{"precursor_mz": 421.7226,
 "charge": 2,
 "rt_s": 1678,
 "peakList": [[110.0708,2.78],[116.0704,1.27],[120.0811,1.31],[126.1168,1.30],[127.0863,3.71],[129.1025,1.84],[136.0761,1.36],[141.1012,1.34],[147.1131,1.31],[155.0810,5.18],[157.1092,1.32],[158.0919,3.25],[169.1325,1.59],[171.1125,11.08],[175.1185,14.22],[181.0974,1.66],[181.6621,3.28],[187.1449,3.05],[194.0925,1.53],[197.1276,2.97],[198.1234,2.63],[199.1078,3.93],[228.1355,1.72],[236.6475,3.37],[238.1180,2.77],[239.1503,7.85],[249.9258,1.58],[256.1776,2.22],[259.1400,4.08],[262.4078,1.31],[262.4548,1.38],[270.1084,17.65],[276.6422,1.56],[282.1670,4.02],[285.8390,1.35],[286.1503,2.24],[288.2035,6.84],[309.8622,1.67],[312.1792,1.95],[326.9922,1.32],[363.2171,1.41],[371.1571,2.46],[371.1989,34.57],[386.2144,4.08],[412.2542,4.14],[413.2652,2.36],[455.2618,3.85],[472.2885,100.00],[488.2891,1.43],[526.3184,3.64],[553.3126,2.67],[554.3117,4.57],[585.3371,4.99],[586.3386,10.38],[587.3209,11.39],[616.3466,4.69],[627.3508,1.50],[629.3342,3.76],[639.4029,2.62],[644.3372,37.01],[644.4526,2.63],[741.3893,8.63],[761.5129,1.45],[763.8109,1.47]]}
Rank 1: TPGDPVTR
How sure: confident, 99%
Alternatives: n/a
Chemical formula: C35H59N11O13; Monoisotopic mass: 841.4294 Da; Precursor error: +1.5 ppm; Bond coverage: 5 of 7; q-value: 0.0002; Species: Mycobacterium tuberculosis; Observed mass: 841.431 Da; Residues the ladder does not order: P5-T7
Matched peaks:
mz,ion
127.0863,internal-PG-CO
155.0810,internal-PG
157.1092,y1-H2O
158.0919,y1-NH3
169.1325,internal-PV-CO
171.1125,a2
175.1185,y1
181.0974,b2-H2O
197.1276,internal-PV
199.1078,b2
228.1355,a3
236.6475,y4++
238.1180,b3-H2O
259.1400,y2-NH3
270.1084,internal-PGD
371.1571,b4
371.1989,y7++
455.2618,y4-NH3
472.2885,y4
587.3209,y5
644.3372,y6
741.3893,y7

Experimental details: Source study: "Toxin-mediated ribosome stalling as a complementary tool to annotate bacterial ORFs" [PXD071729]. The sample was taken from Mycobacterium tuberculosis H37Rv. The protein sample was treated with trypsin for digestion. Which instrument? Orbitrap Eclipse.